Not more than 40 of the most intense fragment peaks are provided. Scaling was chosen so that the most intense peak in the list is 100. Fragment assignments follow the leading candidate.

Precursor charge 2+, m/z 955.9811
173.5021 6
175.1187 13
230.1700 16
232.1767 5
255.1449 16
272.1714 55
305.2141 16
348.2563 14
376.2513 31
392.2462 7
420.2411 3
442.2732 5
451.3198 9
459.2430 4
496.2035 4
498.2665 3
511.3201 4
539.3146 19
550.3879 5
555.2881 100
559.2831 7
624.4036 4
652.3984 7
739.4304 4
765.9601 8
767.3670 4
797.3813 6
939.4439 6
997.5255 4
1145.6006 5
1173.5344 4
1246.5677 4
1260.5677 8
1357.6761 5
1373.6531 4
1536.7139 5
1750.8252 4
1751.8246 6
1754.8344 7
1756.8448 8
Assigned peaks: 175.1187 y1 +R; 272.1714 y2 +P; 498.2665 y4 +PE; 555.2881 y5 +G; 767.3670 y7 +PD; 376.2513 b1 +(tmtpro)-A; 539.3146 b2 +Y; 652.3984 b3 +L; 739.4304 b4 +S; 997.5255 b8; 255.1449 y2-NH3; 348.2563 a1; 511.3201 a2; 624.4036 a3; 496.2035 int. PDGPE; 305.2141 cleaved tag
Candidates, best first:
* (tmtpro)-AYLSSGGGFPDGPEPR - 99%
Mods: a TMTpro tag on the N-terminus
Chemical formula: C79[13C]7H128N20[15N]2O27
Matched intensity: 67%
Bond coverage: 10 of 15
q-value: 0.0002
Precursor neutral mass: 1909.948 Da
Order not fixed by the main ion series: S5-G8, P10-D11, P13-E14

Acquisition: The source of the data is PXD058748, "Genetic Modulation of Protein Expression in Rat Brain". organism=Rattus norvegicus. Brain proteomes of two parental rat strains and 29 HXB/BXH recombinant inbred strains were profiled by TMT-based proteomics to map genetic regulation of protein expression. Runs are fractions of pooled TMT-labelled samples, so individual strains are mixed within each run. Protease for the digest: trypsin. Mass spectrometer: Orbitrap Fusion. Fragmentation method: HCD.